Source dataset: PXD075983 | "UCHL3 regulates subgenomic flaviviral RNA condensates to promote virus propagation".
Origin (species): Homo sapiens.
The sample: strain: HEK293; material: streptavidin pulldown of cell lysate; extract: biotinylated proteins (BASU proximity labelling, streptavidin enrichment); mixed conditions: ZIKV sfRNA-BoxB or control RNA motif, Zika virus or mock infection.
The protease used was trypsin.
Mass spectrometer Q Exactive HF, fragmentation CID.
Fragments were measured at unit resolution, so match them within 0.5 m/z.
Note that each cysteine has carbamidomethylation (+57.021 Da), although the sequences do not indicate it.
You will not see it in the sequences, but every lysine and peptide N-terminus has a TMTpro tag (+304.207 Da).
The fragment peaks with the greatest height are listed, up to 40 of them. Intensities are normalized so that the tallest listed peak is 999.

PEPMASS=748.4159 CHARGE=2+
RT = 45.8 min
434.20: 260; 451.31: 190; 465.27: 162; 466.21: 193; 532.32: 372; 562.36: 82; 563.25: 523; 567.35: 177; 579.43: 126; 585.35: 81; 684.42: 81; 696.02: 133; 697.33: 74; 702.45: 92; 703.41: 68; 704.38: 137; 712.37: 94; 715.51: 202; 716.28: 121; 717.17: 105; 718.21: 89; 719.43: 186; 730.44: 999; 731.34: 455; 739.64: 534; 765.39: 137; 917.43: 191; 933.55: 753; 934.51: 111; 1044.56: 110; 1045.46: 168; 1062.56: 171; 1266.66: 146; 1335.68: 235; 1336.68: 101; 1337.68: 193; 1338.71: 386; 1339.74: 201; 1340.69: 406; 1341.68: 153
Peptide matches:
1) EEPAGEQK (prob. 98%)
Formula: C52[13C]14H108N12[15N]4O22
Calculated mass: 1494.8175 Da
Precursor mass error: -0.2 ppm
Backbone bonds with an ion: 5 of 7
Source protein: Microtubule-associated protein 1A (MAP1A, P78559)
Taxon: Homo sapiens
Residues the ladder does not order: P3-A4, G5-E6
Marked peaks: y6+ = 933.55 | parent-H2O++ = 739.64 | b2+ = 563.25 | b1+ = 434.20 | b6+ = 917.43 | y1+ = 451.31 | y7+ = 1062.56 | b7+ = 1045.46 | y4+ = 765.39 | y2+ = 579.43 | y6+ isotope = 934.51 | y7-H2O+ = 1044.56 | y2-NH3+ = 562.36